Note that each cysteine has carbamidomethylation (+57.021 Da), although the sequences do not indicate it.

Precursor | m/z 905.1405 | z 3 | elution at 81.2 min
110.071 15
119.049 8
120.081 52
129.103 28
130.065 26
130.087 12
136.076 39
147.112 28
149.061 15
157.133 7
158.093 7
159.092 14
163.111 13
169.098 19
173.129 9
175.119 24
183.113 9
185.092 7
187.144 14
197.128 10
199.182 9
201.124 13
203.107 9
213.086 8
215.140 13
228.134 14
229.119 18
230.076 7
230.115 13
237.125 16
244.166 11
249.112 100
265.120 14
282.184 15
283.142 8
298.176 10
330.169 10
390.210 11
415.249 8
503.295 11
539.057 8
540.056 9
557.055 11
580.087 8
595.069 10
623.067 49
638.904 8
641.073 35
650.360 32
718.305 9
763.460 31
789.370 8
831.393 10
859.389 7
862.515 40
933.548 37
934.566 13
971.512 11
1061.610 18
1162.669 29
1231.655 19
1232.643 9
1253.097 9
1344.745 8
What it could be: {"LDTLCDLYETLTITQAVIFINTR": 0.50, "LDTLCDLYETLTITQAVIFLNTR": 0.50}
Mass alone cannot separate the I and L versions.
Identified fragments, assuming the first: imm. F 120.081; imm. Y 136.076; y1-17 158.093; y1 175.119; a2 201.124; b2 229.119; b3 330.169; y3 390.210; y4 503.295; y5 650.360; b6 718.305; y6 763.460; b7 831.393; y7 862.515; y8 933.548; y9 1061.610; y10 1162.669

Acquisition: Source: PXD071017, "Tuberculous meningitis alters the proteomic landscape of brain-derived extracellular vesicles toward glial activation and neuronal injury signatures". This sample is of Oryctolagus cuniculus origin. The sample: material: brain-derived extracellular vesicles. The peptides come from proteins digested with trypsin. The mass spectrometer used for acquisition was Orbitrap Exploris 240.